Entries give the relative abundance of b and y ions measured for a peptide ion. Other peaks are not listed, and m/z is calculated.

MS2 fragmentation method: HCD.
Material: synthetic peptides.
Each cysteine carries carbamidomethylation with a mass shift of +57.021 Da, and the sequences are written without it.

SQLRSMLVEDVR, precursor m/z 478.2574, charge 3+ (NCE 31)
175.119 155 y1
216.098 128 b2
274.187 999 y2
286.661 19 b5++
309.166 67 y5++
329.182 32 b3
352.181 37 b6++
365.708 12 y6++
389.214 182 y3
408.723 23 b7++
485.283 42 b4
518.257 612 y4
552.795 61 y9++
572.315 71 b5
609.337 519 y10++
617.325 522 y5
673.366 57 y11++
703.356 405 b6
730.409 127 y6
816.440 436 b7
915.508 51 b8
948.482 18 y8

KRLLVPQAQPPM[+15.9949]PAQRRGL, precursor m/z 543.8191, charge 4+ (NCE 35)
132.102 165 y1
189.123 17 y2
256.189 26 b4++
285.203 20 b2
305.724 57 b5++
347.859 31 y9+++
354.250 123 b6++
380.210 97 y10+++
398.287 17 b3
399.241 36 y7++
418.279 192 b7++
453.798 157 b8++
472.758 38 y8++
511.371 153 b4
517.827 68 b9++
521.285 155 y9++
521.612 111 y14+++
569.811 999 y10++
610.440 699 b5
633.840 150 y11++
669.359 293 y12++
733.388 96 y13++
906.588 81 b8
1034.647 20 b9

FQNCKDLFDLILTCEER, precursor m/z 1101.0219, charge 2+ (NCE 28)
175.119 298 y1
276.134 221 b2
433.204 67 y3
550.208 85 b4
593.235 447 y4
678.303 126 b5
694.282 589 y5
793.330 339 b6
807.367 999 y6
906.414 555 b7
920.451 467 y7
963.458 717 y15++
1027.488 118 y16++
1033.535 795 y8
1053.482 235 b8
1148.562 627 y9
1168.509 393 b9
1281.593 117 b10
1295.630 450 y10
1394.677 254 b11
1408.714 263 y11
1507.761 211 b12
1523.741 319 y12

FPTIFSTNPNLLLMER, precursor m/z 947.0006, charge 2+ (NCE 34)
175.119 717 y1
245.128 446 b2
304.162 82 y2
346.176 771 b3
435.202 146 y3
459.260 248 b4
493.279 101 y8++
548.286 188 y4
661.370 129 y5
774.416 83 y13++
985.550 999 y8
1099.593 374 y9
1200.641 376 y10
1287.673 779 y11
1434.741 912 y12
1547.825 135 y13
1648.873 208 y14

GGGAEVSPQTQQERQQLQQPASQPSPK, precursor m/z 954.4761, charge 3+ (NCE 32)
147.113 50 y1
172.072 53 b3
243.109 142 b4
244.166 540 y2
331.198 93 y3
372.151 110 b5
406.219 46 y8++
428.250 851 y4
471.220 64 b6
556.309 77 y5
643.341 193 y6
714.378 54 y7
796.929 91 y14++
811.431 999 y8
841.398 26 b16++
861.450 105 y15++
884.411 20 b10
897.940 26 b17++
925.479 125 y16++
939.489 156 y9
989.509 102 y17++
1067.548 118 y10
1180.632 96 y11
1196.104 299 y21++
1308.691 29 y12

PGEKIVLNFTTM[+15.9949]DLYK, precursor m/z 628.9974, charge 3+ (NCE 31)
147.113 350 y1
155.081 113 b2
284.124 156 b3
310.176 315 y2
312.689 90 b6++
369.231 96 b7++
393.689 75 y6++
412.219 215 b4
423.260 183 y3
426.253 96 b8++
444.213 129 y7++
499.787 78 b9++
517.747 122 y8++
525.303 267 b5
538.287 144 y4
624.372 485 b6
685.323 245 y5
731.866 103 b13++
737.456 327 b7
786.370 856 y6
851.499 341 b8
887.418 999 y7
894.466 146 y15++
998.567 87 b9
1034.486 473 y8
1148.529 212 y9

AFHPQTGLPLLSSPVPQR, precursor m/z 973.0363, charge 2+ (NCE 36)
175.119 126 y1
356.172 860 b3
400.230 202 y3
581.283 22 b5
588.332 24 b11++
596.352 135 y5
683.383 73 y6
739.352 49 b7
770.416 161 y7
795.454 21 y15++
852.436 65 b8
883.500 90 y8
996.584 44 y9
1093.636 813 y10
1206.720 64 y11
1263.742 268 y12
1364.790 274 y13
1492.848 123 y14
1545.842 57 b15
1589.901 999 y15

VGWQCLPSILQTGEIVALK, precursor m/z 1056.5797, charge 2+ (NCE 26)
147.113 35 y1
260.197 37 y2
331.234 129 y3
343.176 32 b3
430.302 36 y4
471.235 82 b4
631.266 126 b5
729.451 36 y7
744.350 553 b6
830.498 78 y8
885.495 33 y16++
958.557 108 y9
1041.519 102 b9
1071.641 212 y10
1154.603 83 b10
1368.810 999 y13
1481.894 82 y14
1641.924 43 y15